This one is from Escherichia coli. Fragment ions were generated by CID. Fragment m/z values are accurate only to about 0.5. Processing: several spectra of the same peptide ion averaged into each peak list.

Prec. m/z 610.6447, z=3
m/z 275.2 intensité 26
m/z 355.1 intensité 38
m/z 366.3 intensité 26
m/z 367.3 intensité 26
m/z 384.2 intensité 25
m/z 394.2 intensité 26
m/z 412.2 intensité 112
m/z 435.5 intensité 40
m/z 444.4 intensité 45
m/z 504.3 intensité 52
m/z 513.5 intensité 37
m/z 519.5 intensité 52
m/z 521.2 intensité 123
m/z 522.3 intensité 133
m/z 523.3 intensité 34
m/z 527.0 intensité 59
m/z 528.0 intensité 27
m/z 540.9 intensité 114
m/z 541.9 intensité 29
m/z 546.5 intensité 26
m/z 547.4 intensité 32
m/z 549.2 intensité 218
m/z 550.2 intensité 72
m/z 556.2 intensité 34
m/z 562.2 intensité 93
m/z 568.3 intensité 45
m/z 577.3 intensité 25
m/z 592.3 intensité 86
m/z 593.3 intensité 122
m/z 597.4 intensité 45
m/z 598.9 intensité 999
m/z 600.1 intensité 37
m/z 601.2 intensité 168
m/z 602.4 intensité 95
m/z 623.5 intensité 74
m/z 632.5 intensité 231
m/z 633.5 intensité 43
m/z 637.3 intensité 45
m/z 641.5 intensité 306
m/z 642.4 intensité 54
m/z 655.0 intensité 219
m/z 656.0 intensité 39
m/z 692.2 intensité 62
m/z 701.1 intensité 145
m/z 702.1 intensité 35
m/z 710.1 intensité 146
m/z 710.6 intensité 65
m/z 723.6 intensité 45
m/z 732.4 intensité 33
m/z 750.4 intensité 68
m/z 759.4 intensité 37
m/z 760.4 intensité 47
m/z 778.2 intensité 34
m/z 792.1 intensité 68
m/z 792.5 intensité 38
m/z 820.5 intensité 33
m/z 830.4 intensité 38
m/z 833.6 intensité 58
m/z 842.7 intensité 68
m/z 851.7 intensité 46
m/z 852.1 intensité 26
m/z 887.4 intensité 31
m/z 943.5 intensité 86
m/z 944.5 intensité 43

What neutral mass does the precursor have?
Applying (m/z − 1.00728) × 3 yields 1828.912 Da.

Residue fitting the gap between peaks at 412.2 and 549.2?
Taking the difference yields 137.0, in agreement with histidine (H), residue mass 137.1.

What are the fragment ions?
522.3  y4
637.3  y5
750.4  y6
887.4  y7
593.3  y10²⁺
641.5  y11²⁺
710.1  y12²⁺
412.2  b3
549.2  b4
759.4  b6
830.4  b7
943.5  b8
540.9  b9²⁺
597.4  b10²⁺
655.0  b11²⁺
562.2  b14³⁺
504.3  y4-H2O
732.4  y6-H2O
632.5  y11-H2O²⁺
701.1  y12-H2O²⁺
394.2  b3-H2O
384.2  a3
521.2  a4
523.3  y4+i
550.2  b4+i
944.5  b8+i

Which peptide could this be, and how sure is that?
Q[Gln->pyro-Glu]YHHPLAIHLDHHTK [99%]

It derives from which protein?
D-tagatose-1,6-bisphosphate aldolase subunit GatY (gatY, P0C8J6), residues 72 to 86.

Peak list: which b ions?
b3, b4, b6, b7, b8, b9, b10, b11 and b14.